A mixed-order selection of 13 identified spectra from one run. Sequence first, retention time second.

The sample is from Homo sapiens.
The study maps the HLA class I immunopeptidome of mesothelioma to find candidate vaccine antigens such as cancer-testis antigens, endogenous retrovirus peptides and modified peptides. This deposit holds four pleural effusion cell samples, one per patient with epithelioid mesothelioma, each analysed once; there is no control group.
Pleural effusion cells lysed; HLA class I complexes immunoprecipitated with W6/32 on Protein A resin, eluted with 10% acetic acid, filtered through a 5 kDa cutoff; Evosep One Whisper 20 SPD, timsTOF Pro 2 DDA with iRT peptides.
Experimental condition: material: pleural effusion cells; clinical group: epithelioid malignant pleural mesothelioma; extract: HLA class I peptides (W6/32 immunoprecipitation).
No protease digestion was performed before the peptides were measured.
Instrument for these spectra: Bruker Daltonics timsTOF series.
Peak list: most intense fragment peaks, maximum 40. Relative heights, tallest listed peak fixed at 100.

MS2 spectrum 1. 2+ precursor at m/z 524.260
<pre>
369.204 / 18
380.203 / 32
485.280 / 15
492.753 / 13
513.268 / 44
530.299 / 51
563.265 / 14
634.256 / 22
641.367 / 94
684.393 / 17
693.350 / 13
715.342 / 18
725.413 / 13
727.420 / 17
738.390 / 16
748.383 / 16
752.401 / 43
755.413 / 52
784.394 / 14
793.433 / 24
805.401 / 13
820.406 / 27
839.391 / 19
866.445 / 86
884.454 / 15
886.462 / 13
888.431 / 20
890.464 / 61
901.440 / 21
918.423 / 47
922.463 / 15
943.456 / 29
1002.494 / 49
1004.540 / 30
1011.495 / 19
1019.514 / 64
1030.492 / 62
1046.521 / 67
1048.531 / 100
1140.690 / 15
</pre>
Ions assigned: y_5 = 641.37, y_6 = 755.41, y_7 = 884.45, b_7 = 866.45, y_6-NH3 = 738.39
Best candidate: YENAIKFY (99%)
Eluted at 15.1 min

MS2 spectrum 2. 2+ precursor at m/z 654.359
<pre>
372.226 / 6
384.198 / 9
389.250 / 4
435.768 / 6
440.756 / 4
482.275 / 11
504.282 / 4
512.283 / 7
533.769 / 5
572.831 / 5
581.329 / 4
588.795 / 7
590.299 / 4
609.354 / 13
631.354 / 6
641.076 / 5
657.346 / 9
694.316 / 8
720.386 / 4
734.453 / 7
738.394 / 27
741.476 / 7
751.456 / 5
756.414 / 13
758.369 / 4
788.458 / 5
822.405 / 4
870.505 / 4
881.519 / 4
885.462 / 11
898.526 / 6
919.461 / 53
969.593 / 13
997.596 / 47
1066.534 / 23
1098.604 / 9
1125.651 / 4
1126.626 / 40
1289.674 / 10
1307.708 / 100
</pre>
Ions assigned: y_5 = 694.32, y_6 = 822.41, y_7 = 919.46, y_8 = 1066.53, y_8 2+ = 533.77, y_9 2+ = 590.30, b_3 = 389.25, b_6 = 751.46, b_7 = 898.53, b_8 = 997.60, b_9 = 1126.63, b_3-NH3 = 372.23, b_7-NH3 = 881.52, b_7-H2O 2+ = 440.76, a_8 = 969.59, prec = 1307.71, internal HFV = 384.20, internal PKHFV = 609.35, internal PKHFVE = 738.39
Best candidate: KLFPKHFVEY (99%)
Eluted at 28.1 min

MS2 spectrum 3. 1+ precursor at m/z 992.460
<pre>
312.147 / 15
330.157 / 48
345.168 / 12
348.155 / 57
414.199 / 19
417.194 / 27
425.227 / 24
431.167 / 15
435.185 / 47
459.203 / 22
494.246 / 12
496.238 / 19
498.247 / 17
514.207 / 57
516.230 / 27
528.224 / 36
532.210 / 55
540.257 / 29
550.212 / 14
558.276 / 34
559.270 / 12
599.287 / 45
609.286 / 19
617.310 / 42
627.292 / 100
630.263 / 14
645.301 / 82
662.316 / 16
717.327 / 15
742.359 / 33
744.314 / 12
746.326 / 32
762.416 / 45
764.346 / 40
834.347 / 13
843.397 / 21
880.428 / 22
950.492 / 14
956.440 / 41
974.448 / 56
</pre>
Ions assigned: y_3 = 348.16, y_4 = 435.19, y_5 = 550.21, y_7 = 764.35, b_3 = 330.16, b_5 = 558.28, b_6 = 645.30, b_7 = 742.36, b_8 = 843.40, y_5-H2O = 532.21, y_7-H2O = 746.33, b_4-H2O = 425.23, b_5-H2O = 540.26, b_6-H2O = 627.29, a_6 = 617.31, prec-H2O = 974.45, internal TLDS = 417.19, internal ETLD = 459.20, b_5 isotope = 559.27
Best candidate: VETLDSPTM (99%)
Eluted at 22.6 min

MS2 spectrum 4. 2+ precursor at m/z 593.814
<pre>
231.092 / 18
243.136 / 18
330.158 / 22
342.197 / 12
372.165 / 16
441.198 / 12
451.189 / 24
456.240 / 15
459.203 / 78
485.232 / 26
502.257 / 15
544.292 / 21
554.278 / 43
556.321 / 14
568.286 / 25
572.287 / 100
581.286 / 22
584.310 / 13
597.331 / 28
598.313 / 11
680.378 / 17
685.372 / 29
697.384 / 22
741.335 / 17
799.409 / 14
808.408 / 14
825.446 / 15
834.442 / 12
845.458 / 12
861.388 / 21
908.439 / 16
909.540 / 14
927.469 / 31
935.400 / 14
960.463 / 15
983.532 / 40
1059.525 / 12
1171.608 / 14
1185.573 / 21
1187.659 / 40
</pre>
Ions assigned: y_4 = 502.26, b_2 = 231.09, b_3 = 330.16, b_4 = 459.20, b_5 = 572.29, b_6 = 685.37, b_7 = 799.41, b_8 = 927.47, y_4-NH3 = 485.23, y_5-NH3 = 598.31, b_4-H2O = 441.20, b_5-H2O = 554.28, a_5 = 544.29, internal EI = 243.14, internal VEI = 342.20
Best candidate: TEVEIINQQL (99%)
Further peaks fit a co-eluting peptide: KVVKFSYMW [z=2] - y_6 = 861.39, y_7 = 960.46, b_8 = 983.53, y_8 = 1059.53
Eluted at 36.0 min

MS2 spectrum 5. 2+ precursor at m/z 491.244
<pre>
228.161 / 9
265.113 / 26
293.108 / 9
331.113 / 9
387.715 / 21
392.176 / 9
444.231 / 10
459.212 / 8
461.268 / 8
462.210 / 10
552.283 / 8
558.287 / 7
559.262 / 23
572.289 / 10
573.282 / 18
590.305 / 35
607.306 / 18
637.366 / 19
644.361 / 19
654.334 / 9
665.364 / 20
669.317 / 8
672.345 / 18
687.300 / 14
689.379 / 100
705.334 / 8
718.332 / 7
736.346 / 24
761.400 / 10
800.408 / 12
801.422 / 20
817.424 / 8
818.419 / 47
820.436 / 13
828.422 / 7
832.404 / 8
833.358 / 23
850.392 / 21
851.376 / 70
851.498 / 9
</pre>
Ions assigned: y_4 = 462.21, y_5 = 590.31, y_6 = 689.38, y_7 = 818.42, b_2 = 293.11, b_3 = 392.18, b_5 = 607.31, b_6 = 736.35, b_7 = 850.39, y_5-H2O = 572.29, y_5-NH3 = 573.28, y_6-NH3 = 672.35, y_7-H2O = 800.41, b_6-H2O = 718.33, b_7-H2O = 832.40, b_7-NH3 = 833.36, a_2 = 265.11, internal KSEN = 459.21
Best candidate: YEVKSENL (99%)
Eluted at 13.4 min

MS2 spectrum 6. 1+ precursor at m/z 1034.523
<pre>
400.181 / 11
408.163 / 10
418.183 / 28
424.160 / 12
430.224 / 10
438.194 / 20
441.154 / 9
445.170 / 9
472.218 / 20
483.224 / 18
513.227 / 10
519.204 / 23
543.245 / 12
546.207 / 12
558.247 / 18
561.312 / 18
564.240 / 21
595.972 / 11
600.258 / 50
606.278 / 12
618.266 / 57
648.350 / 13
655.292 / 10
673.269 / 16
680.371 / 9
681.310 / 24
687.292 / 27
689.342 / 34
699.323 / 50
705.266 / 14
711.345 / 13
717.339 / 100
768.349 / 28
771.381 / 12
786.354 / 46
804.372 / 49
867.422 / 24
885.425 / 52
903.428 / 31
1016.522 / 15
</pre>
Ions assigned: y_6 = 561.31, y_7 = 648.35, b_7 = 618.27, b_8 = 717.34, b_9 = 804.37, b_10 = 903.43, b_6-H2O = 543.25, b_7-H2O = 600.26, b_8-H2O = 699.32, b_9-H2O = 786.35, b_10-H2O = 885.43, a_8 = 689.34, prec-H2O = 1016.52
Best candidate: VEASSSGVSVL (95%)
Eluted at 26.4 min

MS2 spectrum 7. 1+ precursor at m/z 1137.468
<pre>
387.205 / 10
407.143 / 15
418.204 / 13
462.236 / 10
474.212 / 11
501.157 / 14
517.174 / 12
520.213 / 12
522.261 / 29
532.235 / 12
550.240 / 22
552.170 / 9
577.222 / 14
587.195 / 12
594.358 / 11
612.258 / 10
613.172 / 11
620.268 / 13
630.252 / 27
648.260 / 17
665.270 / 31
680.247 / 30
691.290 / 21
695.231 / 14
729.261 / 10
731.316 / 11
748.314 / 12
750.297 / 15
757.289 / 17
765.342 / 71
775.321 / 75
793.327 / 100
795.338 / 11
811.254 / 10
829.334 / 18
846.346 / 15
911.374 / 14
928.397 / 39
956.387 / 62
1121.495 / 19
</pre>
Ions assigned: y_6 = 731.32, y_7 = 846.35, b_6 = 680.25, b_7 = 793.33, b_8 = 956.39, b_7-H2O = 775.32, a_7 = 765.34, a_8 = 928.40
Best candidate: YQDSEGLYY (99%)
Eluted at 24.7 min

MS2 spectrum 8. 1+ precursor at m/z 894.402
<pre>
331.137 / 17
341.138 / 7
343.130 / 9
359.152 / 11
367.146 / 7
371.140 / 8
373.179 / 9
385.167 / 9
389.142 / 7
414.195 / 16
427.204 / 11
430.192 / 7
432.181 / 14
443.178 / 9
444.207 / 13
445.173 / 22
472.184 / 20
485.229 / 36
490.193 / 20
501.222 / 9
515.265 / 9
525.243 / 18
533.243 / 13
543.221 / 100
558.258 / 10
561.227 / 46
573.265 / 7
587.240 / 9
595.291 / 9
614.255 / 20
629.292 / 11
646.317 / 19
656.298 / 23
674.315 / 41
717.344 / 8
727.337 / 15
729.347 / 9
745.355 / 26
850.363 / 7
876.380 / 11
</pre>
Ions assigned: b_4 = 359.15, b_5 = 490.19, b_6 = 561.23, b_7 = 674.32, b_8 = 745.36, b_4-H2O = 341.14, b_5-H2O = 472.18, b_6-H2O = 543.22, b_7-H2O = 656.30, b_8-H2O = 727.34, a_6 = 533.24, a_7 = 646.32, prec-H2O = 876.38, internal AGMA = 331.14, internal EAGM = 389.14
Best candidate: TEAGMAIAM (99%)
Eluted at 30.8 min

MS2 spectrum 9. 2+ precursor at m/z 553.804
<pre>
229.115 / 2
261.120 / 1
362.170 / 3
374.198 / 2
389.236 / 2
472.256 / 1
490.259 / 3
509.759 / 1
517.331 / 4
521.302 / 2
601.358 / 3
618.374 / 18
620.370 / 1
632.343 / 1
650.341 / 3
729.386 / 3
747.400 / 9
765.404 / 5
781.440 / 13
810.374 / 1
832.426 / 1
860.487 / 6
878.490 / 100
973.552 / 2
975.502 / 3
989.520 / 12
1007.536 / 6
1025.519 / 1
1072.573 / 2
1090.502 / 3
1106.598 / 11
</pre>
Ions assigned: y_3 = 389.24, y_4 = 517.33, y_5 = 618.37, y_6 = 781.44, y_7 = 878.49, y_8 = 1007.54, b_2 = 229.12, b_8 = 975.50, y_5-NH3 = 601.36, y_7-H2O = 860.49, y_8-H2O = 989.52, prec = 1106.60, internal PY = 261.12, internal PYT = 362.17, internal PYTK = 490.26, internal YTKK = 521.30, internal PYTKKE = 747.40
Best candidate: VEPYTKKEL (99%)
Eluted at 10.3 min

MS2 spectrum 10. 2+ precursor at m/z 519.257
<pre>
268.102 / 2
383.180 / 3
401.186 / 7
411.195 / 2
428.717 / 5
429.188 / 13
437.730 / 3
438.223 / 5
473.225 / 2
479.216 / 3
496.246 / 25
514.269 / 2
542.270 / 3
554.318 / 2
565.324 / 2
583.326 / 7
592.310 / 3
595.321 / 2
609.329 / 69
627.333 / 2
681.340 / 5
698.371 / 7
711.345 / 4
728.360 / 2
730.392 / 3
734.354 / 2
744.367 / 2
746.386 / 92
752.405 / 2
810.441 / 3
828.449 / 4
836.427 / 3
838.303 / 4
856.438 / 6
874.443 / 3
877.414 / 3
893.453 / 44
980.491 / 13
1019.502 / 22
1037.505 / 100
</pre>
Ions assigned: y_4 = 496.25, y_5 = 609.33, y_6 = 746.39, y_7 = 893.45, y_8 = 980.49, b_4 = 429.19, b_5 = 542.27, b_6 = 698.37, b_8 = 856.44, b_8 2+ = 428.72, y_4-NH3 = 479.22, y_5-NH3 = 592.31, y_7-H2O 2+ = 438.22, b_6-NH3 = 681.34, a_4 = 401.19, a_5 = 514.27, a_8 = 828.45, prec = 1037.51, internal FHIR = 554.32
Best candidate: GSFHIRASY (99%)
Eluted at 17.8 min

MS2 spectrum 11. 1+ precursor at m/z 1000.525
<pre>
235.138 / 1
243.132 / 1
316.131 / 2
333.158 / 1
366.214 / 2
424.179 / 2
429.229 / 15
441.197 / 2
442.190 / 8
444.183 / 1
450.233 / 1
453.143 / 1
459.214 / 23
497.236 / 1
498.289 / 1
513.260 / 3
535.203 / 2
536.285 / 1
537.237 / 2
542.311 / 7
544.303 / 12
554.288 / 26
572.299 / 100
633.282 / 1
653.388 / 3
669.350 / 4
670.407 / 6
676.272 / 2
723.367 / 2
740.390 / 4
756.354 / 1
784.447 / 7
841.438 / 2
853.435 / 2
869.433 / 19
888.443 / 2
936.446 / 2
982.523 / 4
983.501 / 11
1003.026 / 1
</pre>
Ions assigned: y_4 = 429.23, y_5 = 542.31, y_6 = 670.41, y_7 = 784.45, b_4 = 459.21, b_5 = 572.30, b_6 = 669.35, b_7 = 740.39, b_8 = 869.43, y_2-H2O = 243.13, y_6-NH3 = 653.39, b_4-H2O = 441.20, b_4-NH3 = 442.19, b_5-H2O = 554.29, b_7-NH3 = 723.37, a_5 = 544.30, a_8 = 841.44, prec-H2O = 982.52, prec-NH3 = 983.50
Best candidate: SENKLPAEL (99%)
Eluted at 21.5 min

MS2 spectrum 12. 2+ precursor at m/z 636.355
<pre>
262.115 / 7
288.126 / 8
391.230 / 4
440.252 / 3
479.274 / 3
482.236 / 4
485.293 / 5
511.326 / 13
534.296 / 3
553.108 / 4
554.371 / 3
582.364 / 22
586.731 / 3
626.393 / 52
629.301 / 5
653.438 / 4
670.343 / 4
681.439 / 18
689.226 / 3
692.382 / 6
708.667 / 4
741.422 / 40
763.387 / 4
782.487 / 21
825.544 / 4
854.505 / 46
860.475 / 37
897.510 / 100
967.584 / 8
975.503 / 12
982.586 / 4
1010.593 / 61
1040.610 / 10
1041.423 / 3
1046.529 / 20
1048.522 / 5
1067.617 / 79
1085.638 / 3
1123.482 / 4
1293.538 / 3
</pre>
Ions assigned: y_2 = 262.12, b_4 = 511.33, b_5 = 582.36, b_6 = 681.44, b_7 = 782.49, b_8 = 897.51, b_9 = 1010.59, b_10 = 1067.62, b_10 2+ = 534.30, b_8-H2O 2+ = 440.25, a_5 = 554.37, a_6 = 653.44, a_9 = 982.59
Best candidate: RLLQAVTDLGW (99%)
Eluted at 52.7 min

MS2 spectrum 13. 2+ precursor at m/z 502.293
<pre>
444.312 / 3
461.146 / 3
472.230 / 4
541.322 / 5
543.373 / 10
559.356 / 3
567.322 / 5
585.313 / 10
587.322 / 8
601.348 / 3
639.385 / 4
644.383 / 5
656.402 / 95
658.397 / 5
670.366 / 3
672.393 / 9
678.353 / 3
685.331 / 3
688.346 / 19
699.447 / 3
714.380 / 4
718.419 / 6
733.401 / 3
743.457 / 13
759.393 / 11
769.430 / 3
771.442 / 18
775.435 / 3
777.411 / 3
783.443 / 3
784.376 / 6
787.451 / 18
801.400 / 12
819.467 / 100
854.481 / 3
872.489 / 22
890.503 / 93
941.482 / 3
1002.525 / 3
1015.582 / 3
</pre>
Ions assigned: y_5 = 559.36, y_6 = 656.40, y_7 = 819.47, y_8 = 890.50, b_5 = 601.35, b_6 = 672.39, b_7 = 771.44, b_8 = 872.49, y_6-NH3 = 639.39, b_8-H2O = 854.48, a_6 = 644.38, a_7 = 743.46
Best candidate: IAYPRAVTL (99%)
Further peaks fit a co-eluting peptide: SEDEVKLAL [z=2] - y_4 = 444.31, b_4 = 461.15, y_7 = 787.45, b_7 = 801.40
Eluted at 29.8 min